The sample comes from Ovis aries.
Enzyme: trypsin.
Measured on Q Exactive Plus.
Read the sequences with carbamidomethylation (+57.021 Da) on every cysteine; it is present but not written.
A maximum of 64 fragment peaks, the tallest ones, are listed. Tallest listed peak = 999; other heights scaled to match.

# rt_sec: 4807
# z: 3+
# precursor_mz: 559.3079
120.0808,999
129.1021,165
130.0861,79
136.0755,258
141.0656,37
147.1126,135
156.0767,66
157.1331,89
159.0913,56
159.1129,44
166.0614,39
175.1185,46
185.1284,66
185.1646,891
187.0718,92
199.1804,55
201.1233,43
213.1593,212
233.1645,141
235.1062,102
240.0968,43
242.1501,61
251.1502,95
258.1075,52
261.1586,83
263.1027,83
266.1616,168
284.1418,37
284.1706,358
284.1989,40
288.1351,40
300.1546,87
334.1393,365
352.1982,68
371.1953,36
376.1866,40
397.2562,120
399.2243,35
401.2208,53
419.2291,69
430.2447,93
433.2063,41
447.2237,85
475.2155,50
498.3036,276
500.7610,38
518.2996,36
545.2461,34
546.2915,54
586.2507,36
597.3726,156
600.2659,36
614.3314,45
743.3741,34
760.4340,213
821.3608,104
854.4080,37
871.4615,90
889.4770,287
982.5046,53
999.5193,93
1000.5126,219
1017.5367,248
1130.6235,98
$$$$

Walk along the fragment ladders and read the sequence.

With a charge of 3+, the precursor at m/z 559.3079 amounts to 1674.902 Da as a neutral molecule.

Series: y; read from: C-terminus; start: water plus a proton (19.018):
y1 147.1126: +128.0948 = K
y2 284.1706: +137.0580 = H
y3 397.2562: +113.0856 = L/I
y4 498.3036: +101.0474 = T
y5 597.3726: +99.0690 = V
y6 760.4340: +163.0614 = Y
y7 889.4770: +129.0430 = E
y8 1017.5367: +128.0597 = Q
y9 1130.6235: +113.0868 = L/I
Delta mass, final y ion to intact peptide (MH+): 545.29 = an open gap

Here is the b series, read from the N-terminus and starting from a proton (1.007):
b2 213.1593: +212.1520 = a gap that may be L/I + V (this step gives no order)
b3 284.1989: +71.0396 = A
b4 399.2243: +115.0254 = D
b5 546.2915: +147.0672 = F

The steps fix [212.1520]ADFLQEYVTLHK, where a mass stands for residues that they leave open. Leu and Ile weigh the same, so both are written L.

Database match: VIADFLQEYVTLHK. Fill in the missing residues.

VI weighs 212.152, for the gap of 212.1520.
Calculated mass 1674.898 Da; observed 1674.902 Da.

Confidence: very strong
Labelled peaks:
120.0808 F immonium
185.1646 a2
334.1393 internal ADF
284.1706 y2
889.4770 y7
498.3036 y4
136.0755 Y immonium
1017.5367 y8
1000.5126 y8-NH3
760.4340 y6
213.1593 b2
266.1616 y2-H2O
129.1021 y1-H2O
597.3726 y5
233.1645 internal FL-CO
147.1126 y1
397.2562 y3
235.1062 internal DF-CO
1130.6235 y9
251.1502 internal LH
999.5193 y8-H2O
187.0718 internal AD
871.4615 y7-H2O
157.1331 internal IA-CO
300.1546 internal IAD
447.2237 internal IADF
263.1027 internal DF
261.1586 internal FL
130.0861 y1-NH3
352.1982 internal TLH
185.1284 internal IA
242.1501 internal LQ
546.2915 b5
258.1075 internal QE
240.0968 internal QE-H2O
201.1233 internal VT
284.1989 b3
376.1866 internal DFL
500.7610 y8-NH3(2+)
518.2996 a5
371.1953 internal LQE
399.2243 b4